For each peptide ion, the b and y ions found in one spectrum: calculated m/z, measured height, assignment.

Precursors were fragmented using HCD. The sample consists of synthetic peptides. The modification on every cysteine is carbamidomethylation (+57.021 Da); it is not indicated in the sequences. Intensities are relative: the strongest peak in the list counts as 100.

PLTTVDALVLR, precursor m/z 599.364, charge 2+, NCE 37
175.1190 = 36 y1+
211.1441 = 68 b2+
288.2030 = 6 y2+
312.1918 = 13 b3+
387.2714 = 4 y3+
413.2395 = 5 b4+
500.3555 = 9 y4+
571.3926 = 61 y5+
686.4196 = 43 y6+
785.4880 = 23 y7+
886.5356 = 39 y8+
987.5833 = 100 y9+
1100.6674 = 22 y10+

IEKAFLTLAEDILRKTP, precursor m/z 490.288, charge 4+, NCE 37
116.0706 = 100 y1+
217.1183 = 20 y2+
243.1339 = 24 b2+
364.2449 = 7 y6++
371.2289 = 10 b3+
442.2660 = 24 b4+
486.2797 = 17 y8++
501.3144 = 15 y4+
521.7982 = 58 y9++
578.3402 = 17 y10++
589.3344 = 23 b5+
614.3984 = 36 y5+
628.8641 = 10 y11++
702.4185 = 12 b6+
727.4825 = 40 y6+
794.4589 = 8 y14++
803.4662 = 14 b7+
842.5094 = 50 y7+
971.5520 = 42 y8+
1042.5891 = 56 y9+
1155.6732 = 9 y10+
1256.7208 = 6 y11+

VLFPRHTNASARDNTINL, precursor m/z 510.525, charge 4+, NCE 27
132.1019 = 100 y1+
213.1598 = 25 b2+
246.1448 = 20 y2+
360.2282 = 3 b3+
483.2694 = 11 b8++
527.2745 = 16 b14+++
528.2730 = 4 y14+++
560.9570 = 93 b15+++
598.6517 = 9 b16+++
636.6660 = 24 b17+++
647.3414 = 7 y17+++
790.4080 = 12 b14++
791.9059 = 5 y14++
840.4323 = 6 y15++
840.9319 = 37 b15++
897.4739 = 13 b16++